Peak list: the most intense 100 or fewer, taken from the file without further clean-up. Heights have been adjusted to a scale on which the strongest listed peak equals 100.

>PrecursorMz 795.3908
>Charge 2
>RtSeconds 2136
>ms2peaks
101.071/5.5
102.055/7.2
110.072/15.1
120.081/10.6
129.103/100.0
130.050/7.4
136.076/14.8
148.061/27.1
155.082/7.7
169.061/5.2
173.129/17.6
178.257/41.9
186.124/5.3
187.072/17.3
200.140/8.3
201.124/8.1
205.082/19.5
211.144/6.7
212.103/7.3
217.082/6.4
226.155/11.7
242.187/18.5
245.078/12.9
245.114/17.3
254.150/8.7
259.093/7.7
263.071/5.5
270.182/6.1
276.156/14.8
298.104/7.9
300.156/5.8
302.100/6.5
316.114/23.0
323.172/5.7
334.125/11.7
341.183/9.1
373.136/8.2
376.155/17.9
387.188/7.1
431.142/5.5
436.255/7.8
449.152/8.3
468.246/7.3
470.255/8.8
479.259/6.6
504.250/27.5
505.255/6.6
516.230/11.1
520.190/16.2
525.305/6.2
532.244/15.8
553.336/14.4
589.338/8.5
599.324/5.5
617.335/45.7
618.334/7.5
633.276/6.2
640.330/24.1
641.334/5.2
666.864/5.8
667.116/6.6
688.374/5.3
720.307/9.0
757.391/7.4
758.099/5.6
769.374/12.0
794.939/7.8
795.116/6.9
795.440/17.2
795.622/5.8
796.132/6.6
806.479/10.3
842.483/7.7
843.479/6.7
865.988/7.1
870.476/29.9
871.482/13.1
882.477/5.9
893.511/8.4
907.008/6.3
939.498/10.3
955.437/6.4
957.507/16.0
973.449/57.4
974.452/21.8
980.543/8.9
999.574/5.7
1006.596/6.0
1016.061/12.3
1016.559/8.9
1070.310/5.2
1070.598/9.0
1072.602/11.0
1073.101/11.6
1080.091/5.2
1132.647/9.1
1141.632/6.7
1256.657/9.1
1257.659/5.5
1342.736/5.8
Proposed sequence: LKM[+15.9949]DLPGVSIADEGE
Assignment confidence: very strong
Next best: none
Mods: oxidation on M3 | Chemical formula: C67H112N16O26S | Monoisotopic mass: 1588.7654 Da | Mass error: +1.0 ppm | Intensity explained: 49% | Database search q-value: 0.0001 | Taxon: Homo sapiens | Neutral mass: 1588.767 Da
What each peak is:
m/z 102.055: imm. E
m/z 130.050: y1-H2O
m/z 148.061: y1
m/z 187.072: y2-H2O
m/z 205.082: y2
m/z 242.187: b2
m/z 254.150: int PGV
m/z 300.156: int IAD
m/z 302.100: int DEG
m/z 316.114: y3-H2O
m/z 334.125: y3
m/z 341.183: int PGVS
m/z 373.136: int ADEG
m/z 376.155: int M[+15.9949]DL
m/z 387.188: int SIAD
m/z 431.142: y4-H2O
m/z 449.152: y4
m/z 470.255: b9-H2O²⁺
m/z 479.259: b9²⁺
m/z 504.250: b4
m/z 505.255: b4 M+1
m/z 520.190: y5
m/z 525.305: int PGVSIA
m/z 553.336: b5-CH4SO
m/z 589.338: a5
m/z 599.324: b5-H2O
m/z 617.335: b5
m/z 618.334: b5 M+1
m/z 633.276: y6
m/z 720.307: y7
m/z 806.479: b8-CH4SO
m/z 842.483: a8
m/z 870.476: b8
m/z 871.482: b8 M+1
m/z 893.511: b9-CH4SO
m/z 939.498: b9-H2O
m/z 955.437: y10-H2O
m/z 957.507: b9
m/z 973.449: y10
m/z 974.452: y10 M+1
m/z 1006.596: b10-CH4SO
m/z 1070.598: b10
m/z 1141.632: b11
m/z 1256.657: b12
m/z 1257.659: b12 M+1

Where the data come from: Sampled organism(s): Homo sapiens. The sample: material: cell lysate affinity pull-down; extract: anti-HA pull-down. The digesting enzyme was Glu-C. The mass spectrometer used was Orbitrap Fusion Lumos, with HCD as the fragmentation method.